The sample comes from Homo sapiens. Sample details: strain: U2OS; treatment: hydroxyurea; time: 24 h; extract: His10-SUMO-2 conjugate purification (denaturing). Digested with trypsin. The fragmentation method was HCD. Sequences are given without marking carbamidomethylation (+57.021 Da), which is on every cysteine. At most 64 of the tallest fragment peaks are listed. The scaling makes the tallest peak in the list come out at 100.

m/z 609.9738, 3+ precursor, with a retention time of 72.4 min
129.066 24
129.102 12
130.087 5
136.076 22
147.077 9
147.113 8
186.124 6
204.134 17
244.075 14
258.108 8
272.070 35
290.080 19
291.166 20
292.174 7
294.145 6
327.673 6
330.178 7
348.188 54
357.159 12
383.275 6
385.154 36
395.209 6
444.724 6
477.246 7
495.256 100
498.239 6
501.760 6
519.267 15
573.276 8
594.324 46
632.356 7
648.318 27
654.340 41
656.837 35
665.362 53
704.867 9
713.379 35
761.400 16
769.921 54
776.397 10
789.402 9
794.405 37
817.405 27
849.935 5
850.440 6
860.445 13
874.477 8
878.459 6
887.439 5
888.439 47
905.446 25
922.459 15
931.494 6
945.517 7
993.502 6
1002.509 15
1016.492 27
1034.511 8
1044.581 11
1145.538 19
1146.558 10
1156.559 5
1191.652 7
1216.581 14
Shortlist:
1) ECLIRYAQEAVFGSGK 99%
Modifications: only the fixed ones
Error: +0.6 ppm
Bond coverage: 15 of 15
Protein: E3 ubiquitin-protein ligase RNF216 (RNF216, Q9NWF9)
Organism: Homo sapiens
Peak identities: {"129.102": "y(1)-H2O", "130.087": "y(1)-NH3", "136.076": "immonium Y", "147.113": "y(1)", "186.124": "y(2)-H2O", "204.134": "y(2)", "258.108": "int QE", "272.070": "b(2)-H2O", "290.080": "b(2)", "291.166": "y(3)", "327.673": "b(5)-H2O 2+", "330.178": "y(4)-H2O", "348.188": "y(4)", "383.275": "int LIR", "385.154": "b(3)-H2O", "444.724": "b(7)-H2O 2+", "477.246": "y(5)-H2O", "495.256": "y(5)", "498.239": "b(4)-H2O", "519.267": "int RYAQ", "573.276": "b(9)-H2O 2+", "594.324": "y(6)", "648.318": "y(12)-NH3 2+", "654.340": "b(5)-H2O", "656.837": "y(12) 2+", "665.362": "y(7)", "704.867": "y(13)-NH3 2+", "713.379": "y(13) 2+", "761.400": "y(14)-NH3 2+", "769.921": "y(14) 2+", "776.397": "y(8)-H2O", "794.405": "y(8)", "817.405": "b(6)-H2O", "849.935": "y(15) 2+", "850.440": "y(15) 2+ M+1", "888.439": "b(7)-H2O", "922.459": "y(9)", "993.502": "y(10)", "1016.492": "b(8)-H2O", "1034.511": "b(8)", "1145.538": "b(9)-H2O", "1156.559": "y(11)", "1216.581": "b(10)-H2O"}